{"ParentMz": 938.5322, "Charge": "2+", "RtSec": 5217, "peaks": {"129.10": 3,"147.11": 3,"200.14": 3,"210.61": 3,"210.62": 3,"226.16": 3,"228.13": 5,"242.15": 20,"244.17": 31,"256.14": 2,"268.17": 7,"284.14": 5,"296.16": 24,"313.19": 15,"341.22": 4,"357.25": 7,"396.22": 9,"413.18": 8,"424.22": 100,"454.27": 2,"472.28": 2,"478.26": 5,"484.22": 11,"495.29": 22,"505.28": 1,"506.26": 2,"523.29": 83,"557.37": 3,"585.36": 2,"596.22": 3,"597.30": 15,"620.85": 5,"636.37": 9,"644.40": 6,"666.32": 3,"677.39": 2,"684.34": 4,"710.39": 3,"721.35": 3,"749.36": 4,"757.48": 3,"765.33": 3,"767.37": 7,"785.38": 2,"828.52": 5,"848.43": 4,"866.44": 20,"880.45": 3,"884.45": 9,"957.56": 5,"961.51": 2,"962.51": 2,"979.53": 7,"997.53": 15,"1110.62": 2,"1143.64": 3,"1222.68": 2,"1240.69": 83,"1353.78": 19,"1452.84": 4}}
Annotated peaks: y_1 at 147.11 | y_2 at 244.17 | y_3 at 357.25 | y_5 at 557.37 | y_6 at 644.40 | y_7 at 757.48 | y_8 at 828.52 | y_9 at 957.56 | y_10 at 1143.64 | y_11 at 1240.69 | y_11(2+) at 620.85 | y_12 at 1353.78 | y_12(2+) at 677.39 | y_13 at 1452.84 | b_3 at 296.16 | b_4 at 424.22 | b_5 at 523.29 | b_6 at 636.37 | y_1-18 at 129.10 | y_2-18 at 226.16 | y_11-18 at 1222.68 | b_5-18 at 505.28 | b_5-17 at 506.26 | a_3 at 268.17 | a_4 at 396.22 | a_5 at 495.29 | internal QV-28 at 200.14 | internal QV at 228.13 | internal LQ at 242.15 | internal PW-28 at 256.14 | internal PW at 284.14 | internal ALQ at 313.19 | internal LQV at 341.22 | internal PWE at 413.18 | internal PWEA at 484.22 | internal PWEAL at 597.30 | internal PWEALS at 684.34
Peptide call: [Gln->pyro-Glu]-QALQVLPWEALSTVIPK
Confidence in the match: very strong
Formula: C89H142N20O24
Monoisotopic mass: 1875.0506 Da
Share of listed intensity explained: 83%
Bonds covered: 13 of 16
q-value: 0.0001
Protein match: Shikimate dehydrogenase (NADP(+)) (aroE, P74591)
Protein positions: 176-192
Species: Synechocystis sp.
Observed mass: 1875.050 Da
Order not fixed by the main ion series: Q1-L3, T13-V14

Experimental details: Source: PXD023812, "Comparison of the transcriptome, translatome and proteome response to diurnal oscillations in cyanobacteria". organism=Synechocystis sp. PCC 6803 substr. GT-I. Conditions of this sample: strain: PCC 6803 substrain GT-I; material: cells; medium: BG-11; setting: turbidostat photobioreactor, artificial day-night light regime, 7% CO2. Proteins were subjected to digestion with trypsin. Instrument = Q Exactive HF; fragmentation = HCD.